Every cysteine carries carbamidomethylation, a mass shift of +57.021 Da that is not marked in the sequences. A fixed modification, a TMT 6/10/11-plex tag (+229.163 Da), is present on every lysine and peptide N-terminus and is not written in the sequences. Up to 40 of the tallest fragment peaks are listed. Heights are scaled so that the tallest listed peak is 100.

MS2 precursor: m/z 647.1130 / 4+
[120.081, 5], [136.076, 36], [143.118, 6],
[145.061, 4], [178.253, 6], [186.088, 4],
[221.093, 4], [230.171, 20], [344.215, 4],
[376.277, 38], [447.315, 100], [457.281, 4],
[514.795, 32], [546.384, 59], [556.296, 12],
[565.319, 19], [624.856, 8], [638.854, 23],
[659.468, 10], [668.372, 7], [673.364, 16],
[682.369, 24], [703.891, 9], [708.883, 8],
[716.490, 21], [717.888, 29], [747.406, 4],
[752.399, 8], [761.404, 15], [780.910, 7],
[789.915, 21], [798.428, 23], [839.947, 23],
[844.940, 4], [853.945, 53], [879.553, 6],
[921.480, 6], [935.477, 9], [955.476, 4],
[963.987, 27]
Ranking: {"GGPDKDTFSASGQYGLVAK": 0.99}
Formula: C107[13C]12H188N25[15N]3O35; Monoisotopic mass: 2584.4106 Da; Precursor mass error: +4.8 ppm; Share of listed intensity explained: 87%; Cleavages seen: 16 of 18; Protein: Major membrane immunogen, membrane-anchored lipoprotein (Dhaf_1503, B8FP30); Organism: Desulfitobacterium hafniense; Observed mass: 2584.423 Da; Stretches of unproven order: G1-G2, P3-D4
Peak identities: y1 376.277, y2 447.315, y3 546.384, y4 659.468, y5 716.490, y6 879.553, b2 344.215, b4 556.296, b5(2+) 457.281, b6(2+) 514.795, b7(2+) 565.319, b8(2+) 638.854, b9(2+) 682.369, b10(2+) 717.888, b11(2+) 761.404, b12(2+) 789.915, b13(2+) 853.945, b14(2+) 935.477, b15(2+) 963.987, b9-18(2+) 673.364, b10-18(2+) 708.883, b11-18(2+) 752.399, b12-18(2+) 780.910, b13-18(2+) 844.940, b15-17(2+) 955.476, internal-SG 145.061, internal-GQ 186.088, internal-YG 221.093, imm F 120.081, imm Y 136.076, whole tag 230.171

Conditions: Sample origin: Desulfitobacterium hafniense DCB-2. Protein cleavage by trypsin. Data were collected with HCD fragmentation on Orbitrap Fusion Lumos.